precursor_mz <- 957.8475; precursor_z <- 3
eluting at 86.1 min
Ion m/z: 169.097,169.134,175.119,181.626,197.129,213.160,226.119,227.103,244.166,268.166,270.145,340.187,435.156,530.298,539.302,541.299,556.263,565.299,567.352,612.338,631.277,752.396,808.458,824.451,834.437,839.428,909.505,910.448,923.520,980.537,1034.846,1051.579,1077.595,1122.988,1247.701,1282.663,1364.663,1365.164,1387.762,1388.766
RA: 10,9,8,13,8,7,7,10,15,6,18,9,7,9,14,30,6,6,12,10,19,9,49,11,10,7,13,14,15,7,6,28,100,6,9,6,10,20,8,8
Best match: VLSPAVEQVQPVMTSDLPATPVAPAEPK (highly likely, 90%)
Modified residues: none
Formula: C128H211N31O41S
Mass error: +3.7 ppm
Intensity explained: 75%
Organism: Cricetulus griseus
Neutral mass: 2870.521 Da
Fragment ions: 1077.595 (y11), 808.458 (y8), 541.299 (y5), 1051.579 (b10), 631.277 (internal PVMTSD), 270.145 (internal PAT), 923.520 (b9), 244.166 (y2), 539.302 (y11++), 909.505 (y9), 567.352 (b6), 824.451 (b8), 169.097 (internal PA), 612.338 (y6), 227.103 (internal EP), 1247.701 (b12), 169.134 (internal PV-CO), 530.298 (y11-H2O++), 197.129 (internal PV), 226.119 (internal QP), 435.156 (internal MTSD), 980.537 (y10), 213.160 (b2), 565.299 (internal PVAPAE), 268.166 (internal PAV)

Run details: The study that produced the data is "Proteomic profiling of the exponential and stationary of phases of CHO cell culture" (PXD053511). Sample organism: Cricetulus griseus. Experimental condition: strain: CHO-K1GS (non-antibody producing); material: cell pellet; medium: CD FortiCHO with 4 mM L-glutamine; treatment: cycloheximide before harvest; dose: 100 µg/ml for 5 min; time: 96 h (exponential phase). The digestion used trypsin. Mass spectrometer: Orbitrap Eclipse. Fragmentation method: HCD.